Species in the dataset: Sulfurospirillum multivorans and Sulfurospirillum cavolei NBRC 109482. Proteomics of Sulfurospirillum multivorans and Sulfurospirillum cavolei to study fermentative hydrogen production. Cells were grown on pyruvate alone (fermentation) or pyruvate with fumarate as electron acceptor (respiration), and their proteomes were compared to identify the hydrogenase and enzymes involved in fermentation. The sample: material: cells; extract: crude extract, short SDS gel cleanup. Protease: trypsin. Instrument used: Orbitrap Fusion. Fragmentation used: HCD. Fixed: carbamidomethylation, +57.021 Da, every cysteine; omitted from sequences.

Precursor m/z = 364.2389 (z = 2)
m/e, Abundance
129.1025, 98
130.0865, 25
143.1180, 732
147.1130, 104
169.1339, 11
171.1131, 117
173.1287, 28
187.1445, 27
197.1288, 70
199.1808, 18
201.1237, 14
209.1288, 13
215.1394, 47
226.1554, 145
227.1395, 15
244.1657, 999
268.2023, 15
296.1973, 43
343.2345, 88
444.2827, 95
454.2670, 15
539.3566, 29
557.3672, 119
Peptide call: GLLTVPK, probability 0.99
Calculated mass: 726.4640 Da
Mass error: -1.0 ppm
Intensity explained: 96%
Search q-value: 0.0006
Neutral mass: 726.463 Da
Order not shown by the fragments: G1-L2
Ion assignments: 129.1025 y1-H2O | 130.0865 y1-NH3 | 143.1180 a2 | 147.1130 y1 | 169.1339 int. VP-CO | 171.1131 b2 | 173.1287 int. TV-CO | 187.1445 int. LT-CO | 197.1288 int. VP | 201.1237 int. TV | 215.1394 int. LT | 226.1554 y2-H2O | 227.1395 y2-NH3 | 244.1657 y2 | 343.2345 y3 | 444.2827 y4 | 539.3566 y5-H2O | 557.3672 y5